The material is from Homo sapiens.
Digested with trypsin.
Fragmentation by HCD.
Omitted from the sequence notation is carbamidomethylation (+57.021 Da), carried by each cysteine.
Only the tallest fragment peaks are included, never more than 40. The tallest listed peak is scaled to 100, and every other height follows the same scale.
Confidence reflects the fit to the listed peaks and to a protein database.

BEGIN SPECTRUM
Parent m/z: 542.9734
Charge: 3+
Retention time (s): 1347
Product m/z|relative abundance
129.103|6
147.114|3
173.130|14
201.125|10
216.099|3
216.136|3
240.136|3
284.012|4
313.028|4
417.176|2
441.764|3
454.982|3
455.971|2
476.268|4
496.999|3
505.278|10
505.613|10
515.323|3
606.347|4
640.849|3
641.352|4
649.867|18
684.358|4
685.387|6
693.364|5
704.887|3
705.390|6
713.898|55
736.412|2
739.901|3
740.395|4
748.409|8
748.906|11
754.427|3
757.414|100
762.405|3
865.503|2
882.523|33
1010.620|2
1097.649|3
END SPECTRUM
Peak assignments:
- y1 +K, 147.114
- y5, 515.323
- y8 +PNR, 882.523
- y8²⁺, 441.764
- y9 +K, 1010.620
- y10 +S, 1097.649
- y11²⁺ +N, 606.347
- y12²⁺ +S, 649.867
- y13²⁺ +A, 685.387
- y14²⁺ +G, 713.898
- y14³⁺, 476.268
- y15²⁺ +S, 757.414
- y15³⁺, 505.278
- b2 +IS, 201.125
- b14²⁺, 705.390
- y1-H2O, 129.103
- y8-NH3, 865.503
- y12-NH3²⁺, 641.352
- y14-H2O²⁺, 704.887
- y15-H2O²⁺, 748.409
- y15-NH3²⁺, 748.906
- b3-H2O, 240.136
- a2, 173.130
- internal SGA, 216.099
- internal SK, 216.136
- y15³⁺ 13C, 505.613
Rank 1: ISGASNSKPNRPSLAK
Confidence: 99%
Backbone bonds with an ion: 11 of 15 | Protein: E3 ubiquitin-protein ligase HERC2 (HERC2, O95714) | Protein's organism: Homo sapiens | Neutral mass: 1625.898 Da